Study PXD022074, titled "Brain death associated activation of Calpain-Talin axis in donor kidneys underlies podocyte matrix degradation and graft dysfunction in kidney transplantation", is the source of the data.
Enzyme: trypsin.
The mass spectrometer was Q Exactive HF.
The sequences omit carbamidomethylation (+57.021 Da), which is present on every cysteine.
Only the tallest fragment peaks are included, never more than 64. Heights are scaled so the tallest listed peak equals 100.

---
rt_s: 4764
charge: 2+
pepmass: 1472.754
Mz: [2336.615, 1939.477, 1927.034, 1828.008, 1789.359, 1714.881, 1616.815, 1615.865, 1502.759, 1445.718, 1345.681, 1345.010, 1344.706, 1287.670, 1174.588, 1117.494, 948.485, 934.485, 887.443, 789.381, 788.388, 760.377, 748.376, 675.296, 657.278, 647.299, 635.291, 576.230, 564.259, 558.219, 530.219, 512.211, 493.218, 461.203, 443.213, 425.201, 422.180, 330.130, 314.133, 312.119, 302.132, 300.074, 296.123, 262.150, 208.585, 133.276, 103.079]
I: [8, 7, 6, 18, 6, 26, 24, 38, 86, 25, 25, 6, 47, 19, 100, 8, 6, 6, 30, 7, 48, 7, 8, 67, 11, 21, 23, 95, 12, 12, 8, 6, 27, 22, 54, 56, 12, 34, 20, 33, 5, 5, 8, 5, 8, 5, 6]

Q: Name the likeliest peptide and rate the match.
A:
1. (ac)-ADTLPSEFDVIVIGTGLPESIIAAACSR (secure)

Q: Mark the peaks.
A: 262.15 -> y2, 296.12 -> PSE-H2O internal, 302.13 -> a3, 312.12 -> b3-H2O, 314.13 -> PSE internal, 330.13 -> b3, 422.18 -> y3, 425.20 -> b4-H2O, 443.21 -> b4, 461.20 -> PSEF internal, 493.22 -> y4, 564.26 -> y5, 576.23 -> PSEFD internal, 635.29 -> y6, 675.30 -> PSEFDV internal, 748.38 -> y7, 948.49 -> y9, 1117.49 -> b10, 1174.59 -> y11, 1287.67 -> y12, 1344.71 -> y13, 1445.72 -> y14, 1502.76 -> y15, 1615.87 -> y16, 1828.01 -> y18, 1927.03 -> y19